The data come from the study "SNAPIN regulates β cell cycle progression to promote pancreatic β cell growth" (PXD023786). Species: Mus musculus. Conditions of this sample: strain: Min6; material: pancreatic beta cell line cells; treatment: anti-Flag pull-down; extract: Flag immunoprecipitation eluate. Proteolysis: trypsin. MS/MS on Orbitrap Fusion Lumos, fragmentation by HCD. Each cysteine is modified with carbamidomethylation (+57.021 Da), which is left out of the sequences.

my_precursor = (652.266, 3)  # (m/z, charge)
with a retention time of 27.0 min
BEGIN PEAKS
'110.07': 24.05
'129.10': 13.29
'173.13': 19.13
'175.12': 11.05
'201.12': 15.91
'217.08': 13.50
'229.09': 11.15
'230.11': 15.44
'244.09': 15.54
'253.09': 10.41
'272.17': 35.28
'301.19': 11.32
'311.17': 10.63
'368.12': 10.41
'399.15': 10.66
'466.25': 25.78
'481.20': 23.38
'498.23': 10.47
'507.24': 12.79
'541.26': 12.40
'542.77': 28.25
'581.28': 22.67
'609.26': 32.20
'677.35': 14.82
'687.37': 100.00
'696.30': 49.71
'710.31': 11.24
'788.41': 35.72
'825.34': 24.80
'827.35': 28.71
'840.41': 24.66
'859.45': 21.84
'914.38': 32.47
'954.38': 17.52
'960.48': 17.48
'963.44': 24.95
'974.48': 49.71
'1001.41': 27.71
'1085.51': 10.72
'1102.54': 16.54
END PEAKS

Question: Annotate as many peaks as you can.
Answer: 175.12: y1 +R | 272.17: y2 +P | 466.25: y4 +GH | 581.28: y5 +D | 696.30: y6 +D | 827.35: y7 +M | 914.38: y8 +S | 1001.41: y9 +S | 253.09: b2 +HD | 368.12: b3 +D | 481.20: b4 +L | 609.26: b5 +Q | 710.31: b6 +T | 825.34: b7 +D | 954.38: b8 +E | 217.08: TD internal | 230.11: QT internal | 110.07: imm. H

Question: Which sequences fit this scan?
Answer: {"HDDLQTDESSMDDGHPR": 0.99}
Further peaks fit a co-eluting peptide: VTQDATPGSALDK, 2+, precursor 651.83. Ions: 201.12: b2 | 687.37: y7 | 788.41: y8 | 859.45: y9 | 974.48: y10 | 1102.54: y11